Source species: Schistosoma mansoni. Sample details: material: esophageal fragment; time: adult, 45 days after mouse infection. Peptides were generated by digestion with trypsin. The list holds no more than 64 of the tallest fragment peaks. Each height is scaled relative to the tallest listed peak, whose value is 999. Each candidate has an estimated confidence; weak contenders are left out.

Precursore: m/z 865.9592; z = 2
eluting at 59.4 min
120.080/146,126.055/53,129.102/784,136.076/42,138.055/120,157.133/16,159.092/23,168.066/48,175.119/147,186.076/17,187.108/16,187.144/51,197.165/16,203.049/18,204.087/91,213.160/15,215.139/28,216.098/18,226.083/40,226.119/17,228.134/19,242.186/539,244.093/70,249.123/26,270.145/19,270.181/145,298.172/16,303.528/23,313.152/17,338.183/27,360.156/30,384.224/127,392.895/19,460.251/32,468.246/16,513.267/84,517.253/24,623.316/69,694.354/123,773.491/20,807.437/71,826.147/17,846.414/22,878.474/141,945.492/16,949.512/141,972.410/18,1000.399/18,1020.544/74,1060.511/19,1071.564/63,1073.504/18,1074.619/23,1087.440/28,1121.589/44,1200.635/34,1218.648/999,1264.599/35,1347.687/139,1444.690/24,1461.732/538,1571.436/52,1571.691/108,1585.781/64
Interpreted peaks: y12 1218.648, a1 129.102, a2 242.186, y14 1461.732, y1 175.119, b2 270.181, y9 949.512, y8 878.474, y13 1347.687, b3 384.224, y6 694.354, b4 513.267, y10 1020.544, y7 807.437, NE internal 244.093, y5 623.316, y11 1121.589, imm Y 136.076, NE-H2O internal 226.083, y12-H2O 1200.635, y4 460.251, IN internal 228.134, PTA internal 270.145, NE-CO internal 216.098
Proposed peptide: (cam)-VINEPTAAALAYGLDR [tentative]
Measured neutral mass: 1729.904 Da